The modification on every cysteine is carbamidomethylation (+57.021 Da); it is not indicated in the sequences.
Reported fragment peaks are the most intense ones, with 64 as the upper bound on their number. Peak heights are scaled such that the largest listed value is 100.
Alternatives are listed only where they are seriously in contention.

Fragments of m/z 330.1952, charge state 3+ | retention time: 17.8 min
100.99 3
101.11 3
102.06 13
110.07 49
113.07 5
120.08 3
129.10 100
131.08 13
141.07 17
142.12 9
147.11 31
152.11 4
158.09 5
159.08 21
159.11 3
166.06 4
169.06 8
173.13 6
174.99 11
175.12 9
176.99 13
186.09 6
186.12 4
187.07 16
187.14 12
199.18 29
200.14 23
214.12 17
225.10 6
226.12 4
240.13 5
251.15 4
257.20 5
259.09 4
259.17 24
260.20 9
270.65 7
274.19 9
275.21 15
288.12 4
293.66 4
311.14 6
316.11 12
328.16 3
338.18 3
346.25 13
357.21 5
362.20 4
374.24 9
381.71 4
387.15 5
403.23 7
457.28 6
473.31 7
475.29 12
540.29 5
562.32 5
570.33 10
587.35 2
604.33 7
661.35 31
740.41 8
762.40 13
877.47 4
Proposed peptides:
1) LLTGEEAKK (prob. 99%)
Calculated mass: 987.5601 Da; Precursor mass error: +3.7 ppm; Matched intensity: 43%; Backbone bonds with an ion: 7 of 8; From protein: Malonyl CoA-acyl carrier protein transacylase (HMPREF9195_00452, A0AA87NUH3); Precursor neutral mass: 987.564 Da; Order not fixed by the main ion series: none
Assignments:
147.11: y1
275.21: y2
346.25: y3
475.29: y4
604.33: y5
661.35: y6
762.40: y7
381.71: y7^2
129.10: y1-H2O
257.20: y2-H2O
457.28: y4-H2O
293.66: y5-H2O^2
199.18: a2
288.12: int(TGE)
316.11: int(GEE)
387.15: int(GEEA)
101.11: K immonium
102.06: E immonium
Looks chimeric with: IHSIHEVR, charge 3, m/z 330.86; its peaks: y1 175.12, b2 251.15, y2 274.19, b3 338.18, y3 403.23, y4 540.29, y6 740.41, y7 877.47

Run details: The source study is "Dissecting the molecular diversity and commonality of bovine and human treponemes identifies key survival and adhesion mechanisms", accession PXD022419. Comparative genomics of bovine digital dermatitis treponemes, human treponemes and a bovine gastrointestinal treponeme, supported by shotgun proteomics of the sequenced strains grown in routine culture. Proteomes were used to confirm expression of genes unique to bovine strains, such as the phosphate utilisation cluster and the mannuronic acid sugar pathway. The sample: organism: Treponema sp. T19; material: cell pellet. Proteolysis: trypsin. MS used: Q Exactive.